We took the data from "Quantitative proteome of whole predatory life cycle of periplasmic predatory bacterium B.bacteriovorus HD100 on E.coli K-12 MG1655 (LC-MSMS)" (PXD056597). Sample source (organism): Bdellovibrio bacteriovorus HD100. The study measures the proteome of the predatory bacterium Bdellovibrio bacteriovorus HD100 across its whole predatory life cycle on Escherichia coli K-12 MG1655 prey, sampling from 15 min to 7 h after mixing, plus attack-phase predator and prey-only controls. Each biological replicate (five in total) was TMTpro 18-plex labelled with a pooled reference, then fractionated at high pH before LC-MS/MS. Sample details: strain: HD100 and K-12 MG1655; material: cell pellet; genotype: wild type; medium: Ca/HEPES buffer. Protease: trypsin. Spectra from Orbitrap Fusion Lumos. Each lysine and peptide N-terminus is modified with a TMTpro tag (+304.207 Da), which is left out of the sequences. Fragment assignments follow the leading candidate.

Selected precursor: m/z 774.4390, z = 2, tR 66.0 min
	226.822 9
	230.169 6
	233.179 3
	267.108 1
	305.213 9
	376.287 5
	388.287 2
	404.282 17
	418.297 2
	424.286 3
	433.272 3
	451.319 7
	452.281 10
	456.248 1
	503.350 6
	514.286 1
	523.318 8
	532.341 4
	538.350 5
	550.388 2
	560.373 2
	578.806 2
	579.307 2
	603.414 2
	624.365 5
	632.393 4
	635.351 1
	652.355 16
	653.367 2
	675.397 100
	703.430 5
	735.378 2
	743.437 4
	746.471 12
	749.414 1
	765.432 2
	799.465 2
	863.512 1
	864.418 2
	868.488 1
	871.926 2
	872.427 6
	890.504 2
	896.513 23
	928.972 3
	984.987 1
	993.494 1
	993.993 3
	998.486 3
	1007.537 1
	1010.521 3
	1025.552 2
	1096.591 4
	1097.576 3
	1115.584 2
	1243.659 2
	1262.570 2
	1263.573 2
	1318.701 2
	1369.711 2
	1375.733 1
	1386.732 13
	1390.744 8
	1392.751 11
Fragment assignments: 451.319 = y1 +K | 538.350 = y2 +S | 799.465 = y4 +FN | 896.513 = y5 +P | 1025.552 = y6 +E | 1096.591 = y7 +A | 452.281 = b1 +F | 523.318 = b2 +A | 652.355 = b3 +E | 749.414 = b4 +P | 1010.521 = b6 +FN | 1007.537 = y6-H2O | 993.494 = b6-NH3 | 424.286 = a1 | 624.365 = a3 | 765.432 = precursor-H2O^2+ | 305.213 = whole tag
Best candidate: FAEPFNSK (99%)
Calculated monoisotopic mass: 1546.8641 Da
Precursor error: -0.4 ppm
Bonds covered: 6 of 7
From protein: Adventurous gliding motility protein U (agmU, Q6MPL7)
Taxon: Bdellovibrio bacteriovorus
Measured neutral mass: 1546.863 Da
Stretches of unproven order: F5-N6